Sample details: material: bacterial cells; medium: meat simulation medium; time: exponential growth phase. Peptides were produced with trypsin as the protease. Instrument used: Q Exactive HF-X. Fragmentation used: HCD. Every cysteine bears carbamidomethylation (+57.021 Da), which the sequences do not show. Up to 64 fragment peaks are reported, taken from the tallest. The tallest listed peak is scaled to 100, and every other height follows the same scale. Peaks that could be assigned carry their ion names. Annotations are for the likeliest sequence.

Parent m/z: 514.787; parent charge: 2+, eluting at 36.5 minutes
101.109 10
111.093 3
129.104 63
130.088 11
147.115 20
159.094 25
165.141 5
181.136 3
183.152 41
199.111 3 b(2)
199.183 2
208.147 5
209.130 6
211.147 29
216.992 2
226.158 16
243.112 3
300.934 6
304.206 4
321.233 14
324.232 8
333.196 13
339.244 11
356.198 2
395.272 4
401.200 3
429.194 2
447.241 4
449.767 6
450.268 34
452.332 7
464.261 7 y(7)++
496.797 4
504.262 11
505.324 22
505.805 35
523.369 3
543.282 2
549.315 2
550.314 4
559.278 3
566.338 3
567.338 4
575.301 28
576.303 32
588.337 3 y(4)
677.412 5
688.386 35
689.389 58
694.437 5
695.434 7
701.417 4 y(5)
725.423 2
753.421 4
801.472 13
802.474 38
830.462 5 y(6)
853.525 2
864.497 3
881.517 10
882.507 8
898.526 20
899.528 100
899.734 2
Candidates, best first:
1) TPELYHIR (prob. 90%)
Elemental formula: C47H73N13O13; Theoretical neutral mass: 1027.5451 Da; Share of listed intensity explained: 3%; Backbone bonds with an ion: 4 of 7; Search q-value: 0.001; Neutral mass: 1027.559 Da
Likely interfering peptide: KPIIAGNWK/2 at m/z 513.82, with y(1) 147.115, b(2) 226.158, y(2) 333.196, b(3) 339.244, y(3) 447.241, b(4) 452.332, y(4) 504.262, b(5) 523.369, y(5) 575.301, y(6) 688.386, b(7) 694.437, y(7) 801.472, y(8) 898.526